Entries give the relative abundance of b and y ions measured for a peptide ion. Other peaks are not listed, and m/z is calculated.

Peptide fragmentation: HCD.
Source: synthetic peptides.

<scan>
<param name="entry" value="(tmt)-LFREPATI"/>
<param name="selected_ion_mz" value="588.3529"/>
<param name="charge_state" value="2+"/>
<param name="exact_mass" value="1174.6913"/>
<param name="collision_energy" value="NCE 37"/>
<mass_to_charge>132.102 233.150 343.254 388.237 401.239 436.763 472.282 490.323 522.806 646.424 686.383 775.466 833.452 943.556</mass_to_charge>
<intensity>25 88 58 100 21 25 52 31 69 10 10 10 42 15</intensity>
<ion>"y1+" "y2+" "b1+" "b4++" "y4+" "b5++" "b6++" "b2+" "b7++" "b3+" "y6+" "b4+" "y7+" "b6+"</ion>
</scan>

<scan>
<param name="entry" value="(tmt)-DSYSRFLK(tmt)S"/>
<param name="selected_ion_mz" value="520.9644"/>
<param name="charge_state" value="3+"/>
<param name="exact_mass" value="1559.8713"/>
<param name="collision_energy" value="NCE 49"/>
<mass_to_charge>106.050 345.197 419.716 432.229 440.284 463.308 483.800 493.251 549.793 565.332 576.392 595.292 608.848 682.325 723.460 1098.578</mass_to_charge>
<intensity>5 100 22 95 2 59 2 4 2 5 22 44 6 23 13 4</intensity>
<ion>"y1+" "b1+" "b5++" "b2+" "y5++" "y2+" "y6++" "b6++" "b7++" "y7++" "y3+" "b3+" "y8++" "b4+" "y4+" "b7+"</ion>
</scan>

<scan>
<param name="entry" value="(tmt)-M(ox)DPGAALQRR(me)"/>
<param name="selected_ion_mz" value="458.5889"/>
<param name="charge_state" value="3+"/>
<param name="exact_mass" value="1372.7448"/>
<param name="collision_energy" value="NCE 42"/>
<mass_to_charge>189.135 237.151 293.693 329.211 364.730 393.241 441.767 473.294 492.233 499.281 586.378 646.307 657.415 717.344 785.474</mass_to_charge>
<intensity>33 1 2 3 3 4 100 2 7 1 2 3 1 1 1</intensity>
<ion>"y1+" "y3++" "y4++" "y5++" "y6++" "y7++" "y8++" "y3+" "b2+" "y9++" "y4+" "b4+" "y5+" "b5+" "y7+"</ion>
</scan>

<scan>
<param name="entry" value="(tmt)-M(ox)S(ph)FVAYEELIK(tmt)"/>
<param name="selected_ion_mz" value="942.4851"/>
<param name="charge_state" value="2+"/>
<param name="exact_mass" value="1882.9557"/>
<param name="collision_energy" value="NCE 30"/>
<mass_to_charge>376.276 377.206 489.360 544.204 602.444 731.486 790.341 860.529 1023.592 1024.441 1094.630 1153.484 1193.698 1282.526 1340.766 1395.610</mass_to_charge>
<intensity>100 19 34 10 23 20 24 25 34 7 52 11 21 8 35 6</intensity>
<ion>"y1+" "b1+" "y2+" "b2+" "y3+" "y4+" "b4+" "y5+" "y6+" "b6+" "y7+" "b7+" "y8+" "b8+" "y9+" "b9+"</ion>
</scan>

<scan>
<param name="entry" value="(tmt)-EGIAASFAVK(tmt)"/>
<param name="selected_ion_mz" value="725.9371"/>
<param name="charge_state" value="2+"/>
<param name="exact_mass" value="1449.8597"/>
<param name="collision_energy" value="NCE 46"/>
<mass_to_charge>359.213 376.276 416.234 475.344 529.318 546.381 600.355 671.393 693.450 758.425 780.482 851.519 905.493 922.556 976.530 1075.599 1092.661</mass_to_charge>
<intensity>59 60 100 25 74 19 66 40 8 36 8 4 13 5 9 2 1</intensity>
<ion>"b1+" "y1+" "b2+" "y2+" "b3+" "y3+" "b4+" "b5+" "y4+" "b6+" "y5+" "y6+" "b7+" "y7+" "b8+" "b9+" "y9+"</ion>
</scan>

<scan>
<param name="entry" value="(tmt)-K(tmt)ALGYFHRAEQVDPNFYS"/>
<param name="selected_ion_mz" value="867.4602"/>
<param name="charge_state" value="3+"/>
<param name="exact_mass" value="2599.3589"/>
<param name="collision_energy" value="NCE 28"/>
<mass_to_charge>269.113 386.278 414.789 416.182 496.321 569.855 627.277 638.384 716.435 742.304 816.475 880.504 930.038 987.552 1093.100 1166.634</mass_to_charge>
<intensity>14 5 2 2 3 4 18 3 3 2 10 11 18 100 36 22</intensity>
<ion>"y2+" "b3++" "b4++" "y3+" "b5++" "b6++" "y5+" "b7++" "b8++" "y6+" "b10++" "b11++" "b12++" "b13++" "b15++" "b16++"</ion>
</scan>

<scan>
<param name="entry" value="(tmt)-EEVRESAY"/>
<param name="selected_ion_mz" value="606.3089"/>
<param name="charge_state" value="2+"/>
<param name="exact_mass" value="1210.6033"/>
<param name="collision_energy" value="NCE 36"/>
<mass_to_charge>182.081 253.118 359.213 372.216 436.737 480.253 488.255 515.772 587.324 625.294 724.362 853.405 1030.537</mass_to_charge>
<intensity>65 23 21 51 25 22 89 42 82 11 100 42 6</intensity>
<ion>"y1+" "y2+" "b1+" "b4++" "b5++" "b6++" "b2+" "b7++" "b3+" "y5+" "y6+" "y7+" "b7+"</ion>
</scan>

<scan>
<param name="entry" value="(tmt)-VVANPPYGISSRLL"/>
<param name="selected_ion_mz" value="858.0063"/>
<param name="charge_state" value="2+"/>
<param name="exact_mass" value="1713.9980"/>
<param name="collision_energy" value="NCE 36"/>
<mass_to_charge>329.239 401.287 428.307 488.319 499.344 503.290 551.816 575.351 613.387 688.435 710.440 745.457 908.520 970.556 1005.573 1027.577 1102.625 1140.661 1216.668 1287.706 1386.774</mass_to_charge>
<intensity>100 3 67 4 61 2 12 6 93 2 7 6 4 3 16 6 67 2 16 20 18</intensity>
<ion>"b1+" "y3+" "b2+" "y4+" "b3+" "y9++" "y10++" "y5+" "b4+" "y6+" "b5+" "y7+" "y8+" "b7+" "y9+" "b8+" "y10+" "b9+" "y11+" "y12+" "y13+"</ion>
</scan>

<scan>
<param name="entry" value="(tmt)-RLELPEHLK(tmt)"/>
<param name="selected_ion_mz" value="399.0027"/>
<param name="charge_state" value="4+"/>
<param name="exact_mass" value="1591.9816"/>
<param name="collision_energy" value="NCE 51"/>
<mass_to_charge>193.639 250.181 313.713 314.703 371.245 376.276 386.271 419.771 484.292 489.360 499.355 626.419 628.398 741.482</mass_to_charge>
<intensity>33 6 2 100 8 49 16 8 2 21 6 1 28 5</intensity>
<ion>"b1++" "b2++" "y3++" "b3++" "b4++" "y1+" "b1+" "b5++" "b6++" "y2+" "b2+" "y3+" "b3+" "b4+"</ion>
</scan>

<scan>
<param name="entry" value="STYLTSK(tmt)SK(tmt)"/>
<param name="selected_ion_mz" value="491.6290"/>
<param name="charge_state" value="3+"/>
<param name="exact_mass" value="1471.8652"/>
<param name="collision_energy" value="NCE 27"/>
<mass_to_charge>189.087 352.150 376.276 410.786 454.302 463.308 465.234 504.826 561.368 642.900</mass_to_charge>
<intensity>8 9 9 11 35 23 2 100 49 39</intensity>
<ion>"b2+" "b3+" "y1+" "y3++" "y4++" "y2+" "b4+" "y5++" "y6++" "y7++"</ion>
</scan>